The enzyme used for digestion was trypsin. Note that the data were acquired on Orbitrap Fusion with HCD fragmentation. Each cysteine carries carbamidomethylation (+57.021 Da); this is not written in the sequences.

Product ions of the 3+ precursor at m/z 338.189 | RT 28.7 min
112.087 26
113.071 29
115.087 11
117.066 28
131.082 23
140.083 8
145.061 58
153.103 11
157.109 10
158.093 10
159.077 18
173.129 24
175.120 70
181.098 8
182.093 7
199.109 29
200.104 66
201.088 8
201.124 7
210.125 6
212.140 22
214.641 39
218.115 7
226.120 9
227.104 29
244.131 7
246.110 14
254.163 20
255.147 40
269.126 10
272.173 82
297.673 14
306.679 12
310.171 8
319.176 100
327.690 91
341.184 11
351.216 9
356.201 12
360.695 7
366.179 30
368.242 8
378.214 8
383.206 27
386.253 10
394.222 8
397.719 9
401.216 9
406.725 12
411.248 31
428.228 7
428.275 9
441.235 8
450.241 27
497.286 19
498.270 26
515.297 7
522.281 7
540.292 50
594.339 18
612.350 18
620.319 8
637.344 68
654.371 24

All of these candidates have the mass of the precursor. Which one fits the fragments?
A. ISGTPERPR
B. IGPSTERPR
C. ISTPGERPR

Candidate A. Matched ions (b and y): 10 for A, 5 for B and 8 for C.

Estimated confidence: 99%
What each peak is: imm. R-NH3 112.087, internal SG-CO 117.066, internal GT-CO 131.082, internal SG 145.061, y1-H2O 157.109, y1-NH3 158.093, internal GT 159.077, a2 173.129, y1 175.120, internal TP-H2O 181.098, internal TP 199.109, b2 201.124, y3^2 214.641, internal PE 227.104, internal SGT 246.110, y2-H2O 254.163, y2-NH3 255.147, y2 272.173, y5-NH3^2 319.176, y5^2 327.690, b4-H2O 341.184, y6^2 378.214, internal PER 383.206, y7-H2O^2 397.719, y7^2 406.725, y3-NH3 411.248, y3 428.275, y8-H2O^2 441.235, y8^2 450.241, y4-NH3 540.292, y5-NH3 637.344, y5 654.371